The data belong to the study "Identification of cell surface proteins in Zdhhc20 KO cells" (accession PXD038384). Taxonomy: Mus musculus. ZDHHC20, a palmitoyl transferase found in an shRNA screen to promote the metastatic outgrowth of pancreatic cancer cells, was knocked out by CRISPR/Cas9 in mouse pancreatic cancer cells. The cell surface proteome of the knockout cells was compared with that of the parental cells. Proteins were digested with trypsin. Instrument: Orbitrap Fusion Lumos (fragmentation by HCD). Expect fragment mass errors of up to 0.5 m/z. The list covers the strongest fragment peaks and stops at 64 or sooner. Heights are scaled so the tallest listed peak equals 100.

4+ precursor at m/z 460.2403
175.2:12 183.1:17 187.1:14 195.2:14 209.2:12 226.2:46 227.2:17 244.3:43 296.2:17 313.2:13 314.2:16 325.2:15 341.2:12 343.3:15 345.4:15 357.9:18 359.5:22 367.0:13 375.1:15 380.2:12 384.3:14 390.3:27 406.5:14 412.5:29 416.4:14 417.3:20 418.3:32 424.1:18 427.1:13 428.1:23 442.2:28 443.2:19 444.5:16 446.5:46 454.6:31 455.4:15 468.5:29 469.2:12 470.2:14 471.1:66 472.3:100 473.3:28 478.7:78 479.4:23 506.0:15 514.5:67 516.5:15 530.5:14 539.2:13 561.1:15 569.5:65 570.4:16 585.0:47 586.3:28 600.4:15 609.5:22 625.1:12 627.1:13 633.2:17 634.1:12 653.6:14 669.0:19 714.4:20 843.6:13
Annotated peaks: 472.3 is y4, 600.4 is y5 +K, 714.4 is y6 +N, 357.9 is y6++, 843.6 is y7 +E, 471.1 is y8++ +P, 514.5 is y9++ +S, 627.1 is y11++ +PQ, 418.3 is y11+++, 244.3 is b2 +DK, 343.3 is b3 +V, 586.3 is b5 +EN, 325.2 is b3-H2O, 473.3 is y4 13C
First choice: DKVENPQSPENKPLRS
Posterior probability: 99%
Modified residues: none | Monoisotopic mass: 1836.9330 Da | Error: -0.5 ppm | Share of listed intensity explained: 31% | Bond coverage: 9 of 15 | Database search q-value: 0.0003 | Precursor neutral mass: 1836.932 Da | Order not shown by the fragments: D1-K2, E4-N5, P6-Q7, P13-S16